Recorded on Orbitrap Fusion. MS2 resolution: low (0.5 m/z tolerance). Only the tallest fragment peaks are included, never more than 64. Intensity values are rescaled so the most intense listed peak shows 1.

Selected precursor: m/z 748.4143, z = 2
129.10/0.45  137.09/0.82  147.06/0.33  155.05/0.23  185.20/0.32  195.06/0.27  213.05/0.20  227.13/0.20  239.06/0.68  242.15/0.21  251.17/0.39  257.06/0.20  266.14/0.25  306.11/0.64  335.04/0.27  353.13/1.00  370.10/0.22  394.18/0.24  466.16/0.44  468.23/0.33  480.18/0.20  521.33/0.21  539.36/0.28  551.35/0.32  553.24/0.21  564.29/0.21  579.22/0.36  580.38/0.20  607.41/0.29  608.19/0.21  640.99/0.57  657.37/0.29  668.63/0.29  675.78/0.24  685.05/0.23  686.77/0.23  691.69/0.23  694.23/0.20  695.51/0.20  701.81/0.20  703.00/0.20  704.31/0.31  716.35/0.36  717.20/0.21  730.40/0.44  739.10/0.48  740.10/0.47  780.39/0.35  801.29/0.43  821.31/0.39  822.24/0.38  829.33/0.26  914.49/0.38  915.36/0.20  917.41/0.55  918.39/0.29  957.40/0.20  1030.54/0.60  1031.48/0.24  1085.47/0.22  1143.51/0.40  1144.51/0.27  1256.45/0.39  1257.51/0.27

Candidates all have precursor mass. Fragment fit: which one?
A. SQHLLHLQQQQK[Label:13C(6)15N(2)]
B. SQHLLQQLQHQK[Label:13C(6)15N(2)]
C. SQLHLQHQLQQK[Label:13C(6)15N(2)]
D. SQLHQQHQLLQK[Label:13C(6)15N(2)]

It's A: SQHLLHLQQQQK[Label:13C(6)15N(2)].

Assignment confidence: near certain
Labelled peaks: y1 = 155.05 | y4 = 539.36 | y6 = 780.39 | y7 = 917.41 | y8 = 1030.54 | y9 = 1143.51 | y10++ = 640.99 | b3 = 353.13 | b4 = 466.16 | b5 = 579.22 | b6 = 716.35 | b7 = 829.33 | b8 = 957.40 | b9 = 1085.47 | b10++ = 607.41 | y1-H2O = 137.09 | y2-NH3 = 266.14 | y3-NH3 = 394.18 | y4-H2O = 521.33 | b3-H2O = 335.04 | p-H2O++ = 739.10 | b6 13C = 717.20 | y7 13C = 918.39 | y8 13C = 1031.48 | y9 13C = 1144.51